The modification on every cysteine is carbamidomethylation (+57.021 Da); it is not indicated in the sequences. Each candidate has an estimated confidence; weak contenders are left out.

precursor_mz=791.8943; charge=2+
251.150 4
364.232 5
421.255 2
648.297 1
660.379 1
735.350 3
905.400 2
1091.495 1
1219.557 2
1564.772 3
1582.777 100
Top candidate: LHIGASVEQQTEDR [0.99]
Monoisotopic mass: 1581.7747 Da
Matched intensity: 98%
Bonds covered: 7 of 13
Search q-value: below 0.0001
Organism: Akkermansia muciniphila
Measured neutral mass: 1581.774 Da
Stretches of unproven order: S6-V7, E8-Q9, Q10-R14
Assignments: b2 (251.15) | b3 (364.23) | b4 (421.26) | y5 (648.30) | b7-H2O (660.38) | y13++ (735.35) | y7 (905.40) | y9 (1091.50) | y11 (1219.56) | precursor (1582.78)

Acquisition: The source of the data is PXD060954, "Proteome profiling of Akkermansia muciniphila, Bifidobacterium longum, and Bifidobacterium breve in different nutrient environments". The sample comes from Akkermansia muciniphila ATCC BAA-835. The sample: strain: ATCC BAA-835; treatment: monoculture; medium: BHI base medium; material: cell pellet; time: 24 h. Digest: trypsin. Data were collected on timsTOF Pro.